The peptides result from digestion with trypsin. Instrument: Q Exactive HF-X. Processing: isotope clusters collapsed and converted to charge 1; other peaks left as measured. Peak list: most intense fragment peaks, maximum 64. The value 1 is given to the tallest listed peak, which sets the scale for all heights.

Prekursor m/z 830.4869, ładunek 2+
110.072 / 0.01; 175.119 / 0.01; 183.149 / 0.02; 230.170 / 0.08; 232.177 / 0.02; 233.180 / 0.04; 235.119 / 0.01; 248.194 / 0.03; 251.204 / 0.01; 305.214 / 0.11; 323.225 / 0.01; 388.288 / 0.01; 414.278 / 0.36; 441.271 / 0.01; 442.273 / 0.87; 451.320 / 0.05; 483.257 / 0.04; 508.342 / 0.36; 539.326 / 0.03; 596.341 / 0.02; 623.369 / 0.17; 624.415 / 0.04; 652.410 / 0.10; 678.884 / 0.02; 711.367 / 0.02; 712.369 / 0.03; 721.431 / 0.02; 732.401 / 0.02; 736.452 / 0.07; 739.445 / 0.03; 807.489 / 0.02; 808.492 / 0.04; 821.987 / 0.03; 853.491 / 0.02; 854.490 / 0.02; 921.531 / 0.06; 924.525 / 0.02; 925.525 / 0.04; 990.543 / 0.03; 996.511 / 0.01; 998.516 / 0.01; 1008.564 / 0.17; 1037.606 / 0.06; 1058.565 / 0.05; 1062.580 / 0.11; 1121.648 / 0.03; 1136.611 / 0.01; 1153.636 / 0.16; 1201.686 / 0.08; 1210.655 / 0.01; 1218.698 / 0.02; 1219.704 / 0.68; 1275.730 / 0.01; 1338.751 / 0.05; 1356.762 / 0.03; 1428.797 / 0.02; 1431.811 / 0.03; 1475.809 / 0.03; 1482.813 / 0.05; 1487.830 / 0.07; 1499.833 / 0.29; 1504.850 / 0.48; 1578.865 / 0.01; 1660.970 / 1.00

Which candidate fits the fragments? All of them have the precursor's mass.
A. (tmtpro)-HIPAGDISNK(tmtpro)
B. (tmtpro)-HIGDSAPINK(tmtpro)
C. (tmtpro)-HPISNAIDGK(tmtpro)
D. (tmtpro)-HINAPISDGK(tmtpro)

C = (tmtpro)-HPISNAIDGK(tmtpro).

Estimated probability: 0.99
Assigned peaks:
immonium H: 110.072
tag ion: 305.214
a1: 414.278
b1: 442.273
y1: 451.320
PISNA internal: 483.257
y2: 508.342
b2: 539.326
PISNAI internal: 596.341
y3: 623.369
a3: 624.415
b3: 652.410
b4-H2O: 721.431
y4: 736.452
b4: 739.445
y5: 807.489
b5: 853.491
y6: 921.531
b6: 924.525
y7: 1008.564
b7: 1037.606
y8: 1121.648
y9: 1218.698